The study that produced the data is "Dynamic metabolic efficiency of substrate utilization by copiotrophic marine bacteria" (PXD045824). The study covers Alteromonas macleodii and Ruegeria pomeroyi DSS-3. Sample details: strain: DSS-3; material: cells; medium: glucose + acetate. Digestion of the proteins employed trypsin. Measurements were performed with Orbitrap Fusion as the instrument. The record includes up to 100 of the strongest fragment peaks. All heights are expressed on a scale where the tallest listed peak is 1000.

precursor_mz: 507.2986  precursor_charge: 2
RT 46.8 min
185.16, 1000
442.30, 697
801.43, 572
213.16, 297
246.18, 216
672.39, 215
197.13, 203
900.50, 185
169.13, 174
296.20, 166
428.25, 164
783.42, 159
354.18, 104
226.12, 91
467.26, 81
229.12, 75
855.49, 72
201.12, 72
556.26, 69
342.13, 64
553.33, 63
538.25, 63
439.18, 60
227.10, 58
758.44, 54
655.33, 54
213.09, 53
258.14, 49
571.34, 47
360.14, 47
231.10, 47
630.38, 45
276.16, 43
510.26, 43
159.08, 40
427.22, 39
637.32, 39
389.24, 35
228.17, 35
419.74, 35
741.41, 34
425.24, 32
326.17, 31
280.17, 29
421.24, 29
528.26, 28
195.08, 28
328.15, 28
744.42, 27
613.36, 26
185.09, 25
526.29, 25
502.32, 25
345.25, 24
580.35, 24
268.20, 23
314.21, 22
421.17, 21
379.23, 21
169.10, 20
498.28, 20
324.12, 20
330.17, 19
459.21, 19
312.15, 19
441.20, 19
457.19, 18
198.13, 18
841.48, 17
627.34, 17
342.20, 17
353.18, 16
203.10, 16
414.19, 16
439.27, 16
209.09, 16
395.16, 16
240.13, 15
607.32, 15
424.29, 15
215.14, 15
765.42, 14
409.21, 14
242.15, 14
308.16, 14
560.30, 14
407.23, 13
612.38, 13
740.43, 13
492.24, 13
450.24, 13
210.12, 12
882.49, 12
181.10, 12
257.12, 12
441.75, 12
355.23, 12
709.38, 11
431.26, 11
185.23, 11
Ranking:
* IVETEPVVK: 99%
Chemical formula: C46H80N10O15
Theoretical neutral mass: 1012.5805 Da
Precursor mass error: +2.2 ppm
Organism: Ruegeria pomeroyi
Order not shown by the fragments: V8-K9
Interpreted peaks: 169.13 is PV-CO internal | 185.16 is a2 | 197.13 is PV internal | 201.12 is VE-CO internal | 203.10 is ET-CO internal | 209.09 is EP-H2O internal | 213.09 is ET-H2O internal | 213.16 is b2 | 227.10 is EP internal | 228.17 is y2-H2O | 229.12 is VE internal | 231.10 is ET internal | 246.18 is y2 | 296.20 is PVV internal | 308.16 is EPV-H2O internal | 312.15 is VET-H2O internal | 314.21 is a3 | 326.17 is EPV internal | 328.15 is TEP internal | 330.17 is VET internal | 342.13 is ETE-H2O internal | 342.20 is b3 | 345.25 is y3 | 360.14 is ETE internal | 424.29 is y4-H2O | 425.24 is b4-H2O | 427.22 is TEPV internal | 441.75 is y8-H2O²⁺ | 442.30 is y4 | 457.19 is ETEP internal | 459.21 is VETE internal | 553.33 is y5-H2O | 571.34 is y5 | 672.39 is y6 | 783.42 is y7-H2O | 801.43 is y7 | 882.49 is y8-H2O | 900.50 is y8